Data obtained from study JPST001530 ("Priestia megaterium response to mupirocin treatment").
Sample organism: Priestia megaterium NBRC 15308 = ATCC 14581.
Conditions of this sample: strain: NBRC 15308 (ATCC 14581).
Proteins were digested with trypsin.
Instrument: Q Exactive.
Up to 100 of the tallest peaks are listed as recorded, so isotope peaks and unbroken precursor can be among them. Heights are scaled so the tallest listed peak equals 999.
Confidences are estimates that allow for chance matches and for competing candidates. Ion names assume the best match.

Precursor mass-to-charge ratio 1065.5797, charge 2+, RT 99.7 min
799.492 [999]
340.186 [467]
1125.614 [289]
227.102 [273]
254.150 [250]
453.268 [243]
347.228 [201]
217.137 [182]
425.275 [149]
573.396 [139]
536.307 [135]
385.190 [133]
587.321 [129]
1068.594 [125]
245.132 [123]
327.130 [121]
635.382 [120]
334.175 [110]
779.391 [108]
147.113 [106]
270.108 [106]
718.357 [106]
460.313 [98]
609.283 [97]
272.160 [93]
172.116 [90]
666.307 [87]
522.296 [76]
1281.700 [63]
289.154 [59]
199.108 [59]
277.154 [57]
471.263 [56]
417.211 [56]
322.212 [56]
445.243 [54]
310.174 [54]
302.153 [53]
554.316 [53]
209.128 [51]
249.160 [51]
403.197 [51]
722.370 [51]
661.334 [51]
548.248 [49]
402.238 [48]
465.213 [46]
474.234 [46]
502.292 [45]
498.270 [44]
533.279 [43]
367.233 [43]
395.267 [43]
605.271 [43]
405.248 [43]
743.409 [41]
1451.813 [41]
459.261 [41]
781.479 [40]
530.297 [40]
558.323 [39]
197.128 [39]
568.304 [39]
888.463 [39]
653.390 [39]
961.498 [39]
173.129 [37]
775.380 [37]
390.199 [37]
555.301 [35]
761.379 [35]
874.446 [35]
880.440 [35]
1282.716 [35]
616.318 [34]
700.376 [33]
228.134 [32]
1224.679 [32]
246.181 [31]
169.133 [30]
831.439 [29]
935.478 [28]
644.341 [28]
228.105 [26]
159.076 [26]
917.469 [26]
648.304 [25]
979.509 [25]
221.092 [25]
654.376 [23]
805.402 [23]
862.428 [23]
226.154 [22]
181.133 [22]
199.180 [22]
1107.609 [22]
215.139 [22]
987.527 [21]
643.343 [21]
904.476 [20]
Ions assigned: y1+ 147.113; a2+ 217.137; internal GLG 228.134; b2+ 245.132; y2+ 246.181; internal VGP 254.150; internal PGD 270.108; internal IGT 272.160; b3+ 302.153; internal GPGD 327.130; internal LYG 334.175; internal PEL 340.186; y3+ 347.228; b4-H2O+ 385.190; b4+ 403.197; internal PELI 453.268; y4+ 460.313; b5-H2O+ 498.270; internal PELIT 554.316; y5+ 573.396; internal PGDPEL 609.283; internal PELITV 653.390; b6-H2O+ 661.334; b7-H2O+ 718.357; y7-H2O+ 781.479; y7+ 799.492; b8-H2O+ 831.439; b9-H2O+ 888.463; b10-H2O+ 987.527; y10+ 1068.594; y11-H2O+ 1107.609; y11+ 1125.614; y12+ 1224.679; y13+ 1281.700; y15+ 1451.813
Rank 1: MIGTLYGLGVGPGDPELITVK
How sure: fair
Next best: MLGTLYGLGVGPGDPELITVK - speculative
Precursor neutral mass: 2129.145 Da